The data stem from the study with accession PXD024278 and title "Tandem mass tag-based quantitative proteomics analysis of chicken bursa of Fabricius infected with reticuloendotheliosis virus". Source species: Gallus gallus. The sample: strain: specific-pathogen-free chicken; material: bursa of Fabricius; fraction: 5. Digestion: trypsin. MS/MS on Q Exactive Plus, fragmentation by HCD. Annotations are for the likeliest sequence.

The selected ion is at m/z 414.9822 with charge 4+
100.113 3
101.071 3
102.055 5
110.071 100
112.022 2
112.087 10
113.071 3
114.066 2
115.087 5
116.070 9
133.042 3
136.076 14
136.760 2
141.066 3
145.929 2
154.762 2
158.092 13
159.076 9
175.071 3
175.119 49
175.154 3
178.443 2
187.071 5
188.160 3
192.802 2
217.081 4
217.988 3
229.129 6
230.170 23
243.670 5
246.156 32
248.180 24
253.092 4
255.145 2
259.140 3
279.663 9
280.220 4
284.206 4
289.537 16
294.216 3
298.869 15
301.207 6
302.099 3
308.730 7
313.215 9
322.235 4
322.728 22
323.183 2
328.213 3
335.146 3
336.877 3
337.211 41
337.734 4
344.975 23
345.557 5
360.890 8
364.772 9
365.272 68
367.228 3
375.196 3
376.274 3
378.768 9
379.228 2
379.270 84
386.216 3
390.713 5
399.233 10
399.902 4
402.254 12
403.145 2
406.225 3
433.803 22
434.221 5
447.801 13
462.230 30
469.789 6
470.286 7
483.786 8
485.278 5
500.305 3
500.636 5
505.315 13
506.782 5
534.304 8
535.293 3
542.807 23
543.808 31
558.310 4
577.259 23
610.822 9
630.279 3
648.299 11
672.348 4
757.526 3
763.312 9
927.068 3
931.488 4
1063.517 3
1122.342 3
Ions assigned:
immonium E: 102.055
immonium H: 110.071
immonium R-NH3: 112.087
y1-NH3+: 158.092
int. DA-CO: 159.076
y1+: 175.119
int. DA: 187.071
int. SE: 217.081
y2-NH3+: 229.129
tag ion: 230.170
y2+: 246.156
int. HD: 253.092
b1++: 294.216
b4+++: 298.869
int. DAD: 302.099
b2++: 322.728
b5+++: 337.211
b6+++: 360.890
y3+: 375.196
b3++: 379.270
b7+++: 399.233
int. ADSE: 403.145
b4++: 447.801
y4+: 462.230
b5++: 505.315
y5+: 577.259
y6-H2O+: 630.279
y6+: 648.299
b3+: 757.526
Candidate: (+229.16)-K(+229.16)GIHDADSEAR, probability 0.99
PTMs: a TMT 6/10/11-plex tag on the N-terminus and a TMT 6/10/11-plex tag on K1
Precursor error: +0.0 ppm
Backbone bonds with an ion: 10 of 10
Source protein: Cytoplasmic linker associated protein 1 (CLASP1, A0A8V0ZK56)
Observed mass: 1655.900 Da